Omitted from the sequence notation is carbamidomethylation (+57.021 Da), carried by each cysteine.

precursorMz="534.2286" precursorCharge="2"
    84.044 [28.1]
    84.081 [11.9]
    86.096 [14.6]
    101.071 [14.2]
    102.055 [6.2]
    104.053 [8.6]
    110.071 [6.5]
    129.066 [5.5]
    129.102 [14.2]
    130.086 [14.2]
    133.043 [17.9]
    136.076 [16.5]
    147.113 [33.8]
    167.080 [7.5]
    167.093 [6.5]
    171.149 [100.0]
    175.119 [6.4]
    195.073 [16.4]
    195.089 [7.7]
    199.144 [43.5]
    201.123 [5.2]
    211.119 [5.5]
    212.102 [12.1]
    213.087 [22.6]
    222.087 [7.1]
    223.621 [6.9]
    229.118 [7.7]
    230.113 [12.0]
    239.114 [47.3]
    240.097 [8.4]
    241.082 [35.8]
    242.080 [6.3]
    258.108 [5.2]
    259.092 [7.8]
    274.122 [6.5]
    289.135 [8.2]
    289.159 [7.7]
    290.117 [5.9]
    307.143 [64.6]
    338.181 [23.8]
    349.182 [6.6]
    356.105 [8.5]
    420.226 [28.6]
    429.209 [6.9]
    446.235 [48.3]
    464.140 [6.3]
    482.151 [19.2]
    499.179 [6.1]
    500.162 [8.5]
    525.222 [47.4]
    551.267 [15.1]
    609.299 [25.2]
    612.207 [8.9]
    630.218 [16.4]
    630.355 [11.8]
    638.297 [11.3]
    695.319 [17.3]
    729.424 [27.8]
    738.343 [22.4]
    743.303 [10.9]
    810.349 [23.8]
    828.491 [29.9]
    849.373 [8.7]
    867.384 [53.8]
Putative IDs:
  QEDGSMLCK, probability 0.99
Formula: C41H70N12O17S2
Precursor error: +0.3 ppm
Explained intensity: 43%
Bond coverage: 7 of 8
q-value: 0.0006
Neutral mass: 1066.443 Da
Residues whose order the peaks leave open: Q1-E2
Peak annotations: y1 = 147.113, y2 = 307.143, y3 = 420.226, y4 = 551.267, y5 = 638.297, y6 = 695.319, y7 = 810.349, b2 = 258.108, y1-18 = 129.102, y1-17 = 130.086, y2-18 = 289.135, y2-17 = 290.117, b2-18 = 240.097, b2-17 = 241.082, b3-17 = 356.105, b5-18 = 499.179, b5-17 = 500.162, b6-18 = 630.218, b7-18 = 743.303, a1 = 101.071, a2 = 230.113, parent-18(2+) = 525.222, imm. E-18 = 84.044, imm. K-17 = 84.081, imm. L/I = 86.096, imm. E = 102.055, imm. M = 104.053, imm. C(cam) = 133.043

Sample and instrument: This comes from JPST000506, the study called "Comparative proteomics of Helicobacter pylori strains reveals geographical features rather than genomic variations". The sample: organism: Helicobacter pylori. Proteolysis was carried out with trypsin.